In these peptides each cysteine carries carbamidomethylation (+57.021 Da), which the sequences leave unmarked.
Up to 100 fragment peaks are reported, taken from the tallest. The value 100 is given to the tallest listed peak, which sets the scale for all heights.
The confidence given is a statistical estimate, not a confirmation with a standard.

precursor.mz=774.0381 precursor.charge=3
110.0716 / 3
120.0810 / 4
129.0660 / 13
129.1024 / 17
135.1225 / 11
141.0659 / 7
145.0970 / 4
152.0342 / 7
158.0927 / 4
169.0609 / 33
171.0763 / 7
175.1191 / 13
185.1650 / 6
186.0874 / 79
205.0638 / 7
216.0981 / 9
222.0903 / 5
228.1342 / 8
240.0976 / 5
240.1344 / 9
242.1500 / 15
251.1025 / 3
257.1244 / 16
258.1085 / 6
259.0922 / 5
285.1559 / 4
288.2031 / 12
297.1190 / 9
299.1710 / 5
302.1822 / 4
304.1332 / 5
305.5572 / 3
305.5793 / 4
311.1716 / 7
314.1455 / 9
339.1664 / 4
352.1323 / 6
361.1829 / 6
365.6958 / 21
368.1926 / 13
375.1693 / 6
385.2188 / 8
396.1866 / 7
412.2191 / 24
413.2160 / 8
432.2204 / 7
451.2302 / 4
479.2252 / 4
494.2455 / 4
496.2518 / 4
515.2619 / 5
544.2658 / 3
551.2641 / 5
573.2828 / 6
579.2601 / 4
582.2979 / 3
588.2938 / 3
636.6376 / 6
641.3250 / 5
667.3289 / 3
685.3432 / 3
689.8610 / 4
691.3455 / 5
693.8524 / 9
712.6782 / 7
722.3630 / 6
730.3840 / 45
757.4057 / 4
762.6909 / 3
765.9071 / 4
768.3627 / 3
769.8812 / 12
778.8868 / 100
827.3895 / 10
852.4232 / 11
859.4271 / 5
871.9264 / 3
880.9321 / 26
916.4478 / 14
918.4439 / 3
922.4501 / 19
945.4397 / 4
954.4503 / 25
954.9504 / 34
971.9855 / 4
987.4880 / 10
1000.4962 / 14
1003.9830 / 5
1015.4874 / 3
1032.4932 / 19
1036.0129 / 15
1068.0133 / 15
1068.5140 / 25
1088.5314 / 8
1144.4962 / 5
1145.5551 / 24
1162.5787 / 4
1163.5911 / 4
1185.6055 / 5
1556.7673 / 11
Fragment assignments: 175.1191 is y1, 361.1829 is y3, 432.2204 is y4, 730.3840 is y7, 365.6958 is y7++, 859.4271 is y8, 916.4478 is y9, 987.4880 is y10, 494.2455 is y10++, 1088.5314 is y11, 1145.5551 is y12, 573.2828 is y12++, 693.8524 is y14++, 722.3630 is y15++, 1556.7673 is y16, 778.8868 is y16++, 852.4232 is y17++, 880.9321 is y18++, 954.4503 is y19++, 1003.9830 is y20++, 1032.4932 is y21++, 1068.0133 is y22++, 186.0874 is b2, 257.1244 is b3, 314.1455 is b4, 413.2160 is b5, 685.3432 is y14-NH3++, 769.8812 is y16-H2O++, 871.9264 is y18-H2O++, 922.4501 is y19-CH4SO++, 945.4397 is y19-H2O++, 971.9855 is y20-CH4SO++, 1000.4962 is y21-CH4SO++, 1036.0129 is y22-CH4SO++, 169.0609 is b2-NH3, 240.0976 is b3-NH3, 297.1190 is b4-NH3, 396.1866 is b5-NH3, 496.2518 is b6-CH4SO, 158.0927 is a2, 385.2188 is a5, 768.3627 is parent-NH3+++, 129.0660 is int. AG, 171.0763 is int. P[Oxidation]G, 205.0638 is int. M[Oxidation]G, 228.1342 is int. AGV, 242.1500 is int. P[Oxidation]K, 258.1085 is int. AGE, 299.1710 is int. GP[Oxidation]K, 304.1332 is int. GVM[Oxidation], 352.1323 is int. M[Oxidation]GF, 375.1693 is int. AGVM[Oxidation], 412.2191 is int. P[Oxidation]GP[Oxidation]K, 120.0810 is imm. F, 954.9504 is y19++ isotope, 1068.5140 is y22++ isotope
Candidate: GQAGVM[Oxidation]GFP[Oxidation]GP[Oxidation]KGTAGEP[Oxidation]GKAGER (prob. 75%); something unlisted (prob. 25%)

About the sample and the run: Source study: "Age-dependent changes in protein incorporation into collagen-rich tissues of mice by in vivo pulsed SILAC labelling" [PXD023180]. The analysed material came from Mus musculus. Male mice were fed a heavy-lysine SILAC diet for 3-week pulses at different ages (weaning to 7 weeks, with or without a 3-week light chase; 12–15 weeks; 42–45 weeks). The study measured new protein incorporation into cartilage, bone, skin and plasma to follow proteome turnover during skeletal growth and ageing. Sample conditions: treatment: pulsed SILAC heavy lysine diet. Cleaved with trypsin. The spectra were recorded with HCD fragmentation.